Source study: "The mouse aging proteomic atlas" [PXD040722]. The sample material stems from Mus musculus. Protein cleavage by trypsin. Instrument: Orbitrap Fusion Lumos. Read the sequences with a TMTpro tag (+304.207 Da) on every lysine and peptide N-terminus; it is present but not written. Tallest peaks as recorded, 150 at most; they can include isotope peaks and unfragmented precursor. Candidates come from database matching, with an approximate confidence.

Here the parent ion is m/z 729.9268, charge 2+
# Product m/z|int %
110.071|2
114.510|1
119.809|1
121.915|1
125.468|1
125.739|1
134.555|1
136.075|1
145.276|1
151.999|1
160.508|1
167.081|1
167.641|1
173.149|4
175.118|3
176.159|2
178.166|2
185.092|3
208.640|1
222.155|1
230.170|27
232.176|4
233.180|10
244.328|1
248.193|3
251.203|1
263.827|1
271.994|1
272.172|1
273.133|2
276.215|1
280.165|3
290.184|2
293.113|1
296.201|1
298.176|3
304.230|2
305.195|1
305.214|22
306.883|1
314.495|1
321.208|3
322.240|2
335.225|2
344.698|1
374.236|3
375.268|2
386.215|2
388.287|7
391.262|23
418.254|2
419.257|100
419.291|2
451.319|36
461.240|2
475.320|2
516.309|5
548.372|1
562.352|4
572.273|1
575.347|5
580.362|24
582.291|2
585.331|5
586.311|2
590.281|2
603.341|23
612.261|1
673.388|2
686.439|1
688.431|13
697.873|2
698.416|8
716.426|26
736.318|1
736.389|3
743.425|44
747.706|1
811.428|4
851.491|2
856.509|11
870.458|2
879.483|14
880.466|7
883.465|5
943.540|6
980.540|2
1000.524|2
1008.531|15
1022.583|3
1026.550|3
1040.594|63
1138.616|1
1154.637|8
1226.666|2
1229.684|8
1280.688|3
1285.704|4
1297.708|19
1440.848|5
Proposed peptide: NPSIYEK - high, 99%
PTMs: only the fixed ones
Intensity explained: 70%
Backbone bonds with an ion: 6 of 6
Protein: SAP30-binding protein (Sap30bp, Q02614)
Residues: 161-167
Stretches of unproven order: none
Annotated peaks: 136.075 (Imm-Y), 167.081 (int. PS-18), 185.092 (int. PS), 280.165 (int. PSI-18), 293.113 (int. YE), 298.176 (int. PSI), 305.214 (whole tag), 391.262 (a1), 419.257 (b1), 451.319 (y1), 461.240 (int. PSIY), 516.309 (b2), 562.352 (y2-18), 575.347 (a3), 580.362 (y2), 585.331 (b3-18), 586.311 (b3-17), 590.281 (int. PSIYE), 603.341 (b3), 688.431 (a4), 698.416 (b4-18), 716.426 (b4), 743.425 (y3), 851.491 (a5), 856.509 (y4), 879.483 (b5), 943.540 (y5), 980.540 (a6), 1008.531 (b6), 1022.583 (y6-18), 1040.594 (y6)